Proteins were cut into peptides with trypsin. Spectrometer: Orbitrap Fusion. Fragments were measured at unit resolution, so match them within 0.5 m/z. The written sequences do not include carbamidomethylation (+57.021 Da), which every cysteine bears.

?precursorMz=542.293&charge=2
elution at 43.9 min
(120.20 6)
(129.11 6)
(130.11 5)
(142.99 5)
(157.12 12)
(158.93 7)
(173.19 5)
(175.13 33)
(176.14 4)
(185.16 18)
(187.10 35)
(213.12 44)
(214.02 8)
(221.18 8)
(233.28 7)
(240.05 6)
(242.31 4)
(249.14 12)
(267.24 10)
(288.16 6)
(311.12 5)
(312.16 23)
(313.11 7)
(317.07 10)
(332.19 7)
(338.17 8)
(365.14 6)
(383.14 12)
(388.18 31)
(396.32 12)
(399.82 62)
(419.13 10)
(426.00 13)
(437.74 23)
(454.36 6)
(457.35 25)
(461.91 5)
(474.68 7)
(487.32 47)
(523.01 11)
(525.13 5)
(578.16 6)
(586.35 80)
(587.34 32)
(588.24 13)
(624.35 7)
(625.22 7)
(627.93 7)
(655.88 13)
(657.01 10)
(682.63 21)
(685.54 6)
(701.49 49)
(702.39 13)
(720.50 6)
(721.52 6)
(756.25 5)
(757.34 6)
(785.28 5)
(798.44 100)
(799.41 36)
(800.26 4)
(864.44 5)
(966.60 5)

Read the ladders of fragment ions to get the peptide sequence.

The precursor's neutral mass is 1082.571 Da, given m/z 542.293 and charge 2+.

y ions read from the C-terminal end; the starting point is water plus a proton (19.018):
y1 175.13: +156.11 = R
y3 317.07: +141.94 = possibly A + A
y4 388.18: +71.11 = A
y5 487.32: +99.14 = V
y6 586.35: +99.03 = V
y7 701.49: +115.14 = D
y8 798.44: +96.95 = P
How far from the last y ion to MH+? 285.14 = possibly E + R, or V + W (order not shown)

b series, N-terminal residue first, counted from a proton (1.007):
b ion 187.10: +186.09 = possibly W, or A + D, or E + G, or S + V (order not shown)
b ion 383.14: +196.04 = possibly P + V (order not shown)

Between the cleavages of b 187.10 and y 798.44, by the precursor mass: 99.05 = V

From these steps alone: [186.09 Da]VPDVVA[141.94 Da]R.

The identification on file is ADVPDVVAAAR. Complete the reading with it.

Gap 186.09 -> AD (186.064)
Gap 141.94 -> AA (142.074)
Whole peptide: calculated 1082.572 Da, measured 1082.571.

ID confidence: secure, 99%
Peaks accounted for: y(1) +R at 175.13 | y(3) +AA at 317.07 | y(4) +A at 388.18 | y(5) +V at 487.32 | y(6) +V at 586.35 | y(7) +D at 701.49 | y(8) +P at 798.44 | y(8)²⁺ at 399.82 | b(2) +AD at 187.10 | b(4) +VP at 383.14 | y(1)-H2O at 157.12 | b(4)-H2O at 365.14 | y(6) isotope at 587.34 | y(7) isotope at 702.39 | y(8) isotope at 799.41